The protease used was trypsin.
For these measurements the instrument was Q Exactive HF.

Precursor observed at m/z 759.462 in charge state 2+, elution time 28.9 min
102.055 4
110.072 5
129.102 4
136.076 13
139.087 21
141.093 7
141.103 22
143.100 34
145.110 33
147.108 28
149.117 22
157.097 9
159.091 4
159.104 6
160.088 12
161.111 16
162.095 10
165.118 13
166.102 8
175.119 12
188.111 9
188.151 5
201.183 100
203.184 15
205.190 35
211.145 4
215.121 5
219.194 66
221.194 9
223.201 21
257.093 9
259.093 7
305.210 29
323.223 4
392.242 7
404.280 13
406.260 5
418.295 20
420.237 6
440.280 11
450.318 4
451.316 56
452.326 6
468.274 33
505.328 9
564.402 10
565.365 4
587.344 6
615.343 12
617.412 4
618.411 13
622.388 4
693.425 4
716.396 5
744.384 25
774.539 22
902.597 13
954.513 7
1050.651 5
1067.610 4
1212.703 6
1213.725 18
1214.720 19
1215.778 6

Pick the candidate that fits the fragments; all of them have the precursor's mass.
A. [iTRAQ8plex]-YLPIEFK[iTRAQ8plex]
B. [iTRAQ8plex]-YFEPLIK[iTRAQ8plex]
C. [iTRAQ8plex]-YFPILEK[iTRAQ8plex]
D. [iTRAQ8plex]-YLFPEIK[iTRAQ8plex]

Candidate B. Matched b and y fragment ions: 4 for A, 9 for B, 5 for C and 6 for D.

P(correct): 0.99
Fragment annotation: [(102.06, "E immonium"), (136.08, "Y immonium"), (305.21, "intact tag"), (440.28, "a1"), (451.32, "y1"), (468.27, "b1"), (564.40, "y2"), (587.34, "a2"), (615.34, "b2"), (716.40, "a3"), (744.38, "b3"), (774.54, "y4"), (954.51, "b5"), (1050.65, "y6"), (1067.61, "b6")]